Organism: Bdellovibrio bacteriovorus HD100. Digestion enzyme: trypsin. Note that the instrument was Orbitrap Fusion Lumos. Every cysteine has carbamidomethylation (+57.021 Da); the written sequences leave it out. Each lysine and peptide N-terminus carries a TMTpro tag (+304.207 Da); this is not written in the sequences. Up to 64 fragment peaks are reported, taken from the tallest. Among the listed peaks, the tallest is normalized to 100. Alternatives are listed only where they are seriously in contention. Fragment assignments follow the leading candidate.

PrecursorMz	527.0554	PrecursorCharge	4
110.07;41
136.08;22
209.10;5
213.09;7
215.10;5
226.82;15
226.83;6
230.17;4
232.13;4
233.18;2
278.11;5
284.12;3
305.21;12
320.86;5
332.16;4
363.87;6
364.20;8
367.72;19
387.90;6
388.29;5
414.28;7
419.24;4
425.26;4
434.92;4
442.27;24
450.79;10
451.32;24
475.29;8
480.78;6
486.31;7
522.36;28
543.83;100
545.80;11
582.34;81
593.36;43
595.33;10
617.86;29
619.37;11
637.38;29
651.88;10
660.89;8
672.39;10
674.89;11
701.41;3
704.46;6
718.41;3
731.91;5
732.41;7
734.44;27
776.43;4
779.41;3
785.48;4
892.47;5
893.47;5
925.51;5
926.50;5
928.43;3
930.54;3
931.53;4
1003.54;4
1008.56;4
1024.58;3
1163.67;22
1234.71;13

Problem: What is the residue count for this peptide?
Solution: 13 residues.

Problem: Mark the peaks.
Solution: 451.32 = y1, 522.36 = y2, 637.38 = y3, 734.44 = y4, 367.72 = y4^2, 475.29 = b5^2, 1163.67 = b7, 582.34 = b7^2, 1234.71 = b8, 617.86 = b8^2, 619.37 = y3-H2O, 925.51 = y6-NH3, 672.39 = b3-NH3, 785.48 = b4-NH3, 209.10 = int. AH, 213.09 = int. PD, 215.10 = int. VD, 284.12 = int. PDA, 110.07 = imm. H, 305.21 = cleaved tag

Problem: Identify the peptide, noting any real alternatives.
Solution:
  RVELFVDAHPDAK: 0.99

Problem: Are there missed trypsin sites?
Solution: Number missed: 1, directly after R1.

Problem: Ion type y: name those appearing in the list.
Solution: y1, y2, y3 and y4.